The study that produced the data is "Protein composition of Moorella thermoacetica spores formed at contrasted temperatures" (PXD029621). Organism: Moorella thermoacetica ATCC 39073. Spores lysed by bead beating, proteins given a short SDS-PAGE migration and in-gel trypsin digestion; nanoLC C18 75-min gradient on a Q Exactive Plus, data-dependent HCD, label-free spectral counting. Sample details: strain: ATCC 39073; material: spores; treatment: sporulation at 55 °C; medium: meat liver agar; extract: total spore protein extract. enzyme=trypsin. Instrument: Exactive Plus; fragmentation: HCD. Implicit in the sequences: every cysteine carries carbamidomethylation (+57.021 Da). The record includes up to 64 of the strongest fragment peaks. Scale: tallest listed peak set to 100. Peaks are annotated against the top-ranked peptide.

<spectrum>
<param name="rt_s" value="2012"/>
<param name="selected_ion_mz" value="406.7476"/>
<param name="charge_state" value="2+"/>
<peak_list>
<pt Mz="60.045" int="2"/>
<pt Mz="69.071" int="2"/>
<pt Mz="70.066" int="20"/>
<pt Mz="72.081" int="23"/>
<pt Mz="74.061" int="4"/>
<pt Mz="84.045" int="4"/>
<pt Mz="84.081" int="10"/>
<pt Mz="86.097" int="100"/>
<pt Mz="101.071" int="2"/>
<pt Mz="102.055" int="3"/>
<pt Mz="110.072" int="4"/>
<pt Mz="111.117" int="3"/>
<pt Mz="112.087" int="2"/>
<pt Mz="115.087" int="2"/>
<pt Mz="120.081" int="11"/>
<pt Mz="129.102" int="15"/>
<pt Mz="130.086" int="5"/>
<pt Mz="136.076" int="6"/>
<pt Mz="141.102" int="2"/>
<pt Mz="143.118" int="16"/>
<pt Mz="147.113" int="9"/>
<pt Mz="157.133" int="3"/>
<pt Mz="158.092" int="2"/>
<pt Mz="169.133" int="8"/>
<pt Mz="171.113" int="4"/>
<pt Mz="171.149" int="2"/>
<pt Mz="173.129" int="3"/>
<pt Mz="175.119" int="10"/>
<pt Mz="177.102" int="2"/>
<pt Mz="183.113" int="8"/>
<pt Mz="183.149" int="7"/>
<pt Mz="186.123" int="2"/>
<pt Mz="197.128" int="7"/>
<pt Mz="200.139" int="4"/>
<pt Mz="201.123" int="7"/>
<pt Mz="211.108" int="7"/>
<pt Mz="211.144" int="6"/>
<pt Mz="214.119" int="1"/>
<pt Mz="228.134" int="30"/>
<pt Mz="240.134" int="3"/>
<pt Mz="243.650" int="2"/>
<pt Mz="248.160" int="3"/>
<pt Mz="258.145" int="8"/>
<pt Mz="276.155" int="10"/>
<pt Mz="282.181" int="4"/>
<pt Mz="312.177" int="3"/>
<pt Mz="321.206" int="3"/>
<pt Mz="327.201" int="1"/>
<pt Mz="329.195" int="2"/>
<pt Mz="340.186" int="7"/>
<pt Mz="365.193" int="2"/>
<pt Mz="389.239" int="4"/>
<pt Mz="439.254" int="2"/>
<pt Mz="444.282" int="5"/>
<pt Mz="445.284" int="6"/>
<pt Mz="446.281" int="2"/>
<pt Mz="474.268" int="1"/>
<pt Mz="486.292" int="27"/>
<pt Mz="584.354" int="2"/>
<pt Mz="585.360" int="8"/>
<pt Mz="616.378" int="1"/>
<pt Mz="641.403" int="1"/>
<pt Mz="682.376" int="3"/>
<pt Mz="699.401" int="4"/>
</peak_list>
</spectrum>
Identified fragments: [(147.113, "y1"), (276.155, "y2"), (389.239, "y3"), (486.292, "y4"), (243.650, "y4²⁺"), (585.360, "y5"), (699.401, "y6"), (228.134, "b2"), (327.201, "b3"), (129.102, "y1-H2O"), (130.086, "y1-NH3"), (258.145, "y2-H2O"), (682.376, "y6-NH3"), (211.108, "b2-NH3"), (200.139, "a2"), (169.133, "int(VP-CO)"), (183.149, "int(PI-CO)"), (186.123, "int(NV-CO)"), (197.128, "int(VP)"), (211.144, "int(PI)"), (214.119, "int(NV)"), (340.186, "int(PIE)"), (439.254, "int(VPIE)"), (70.066, "imm. P"), (72.081, "imm. V"), (84.045, "imm. E-H2O"), (84.081, "imm. K-NH3"), (86.097, "imm. L/I"), (102.055, "imm. E")]
ID: LNVPIEK
ID confidence: 99%
Modified residues: none | Elemental formula: C37H65N9O11 | Calculated monoisotopic mass: 811.4804 Da | Intensity explained: 71% | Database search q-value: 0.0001 | Source protein: CoA enzyme activase (Moth_1743, Q2RHP5) | Residues: 142-148 | Species: Moorella thermoacetica | Residues whose order the peaks leave open: none